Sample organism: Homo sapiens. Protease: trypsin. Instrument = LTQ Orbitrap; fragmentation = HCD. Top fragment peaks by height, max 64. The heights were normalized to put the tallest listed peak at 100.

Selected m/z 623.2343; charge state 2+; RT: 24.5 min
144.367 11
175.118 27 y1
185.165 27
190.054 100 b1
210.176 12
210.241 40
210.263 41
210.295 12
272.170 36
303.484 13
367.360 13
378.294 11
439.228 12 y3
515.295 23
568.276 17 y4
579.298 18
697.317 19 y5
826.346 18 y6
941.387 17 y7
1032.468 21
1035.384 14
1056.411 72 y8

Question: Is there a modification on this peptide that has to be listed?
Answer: Yes, as follows: acetylation on the N-terminus and oxidation on M1.

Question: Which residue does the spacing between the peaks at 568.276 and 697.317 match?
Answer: Peak-to-peak difference 129.041; matches glutamate (E), residue mass 129.043.

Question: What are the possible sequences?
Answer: {"(ac)-M(ox)DDEEETYR": "high"}

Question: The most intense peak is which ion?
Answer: What appears at m/z 190.054 is b1, namely the first residue (M), charge 1+.

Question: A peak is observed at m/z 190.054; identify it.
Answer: The identity of the m/z 190.054 peak is b1: the first residue (M), charge 1+.

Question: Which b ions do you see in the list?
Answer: b1.

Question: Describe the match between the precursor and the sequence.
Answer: Theoretical m/z 623.2324; mass error +3.0 ppm.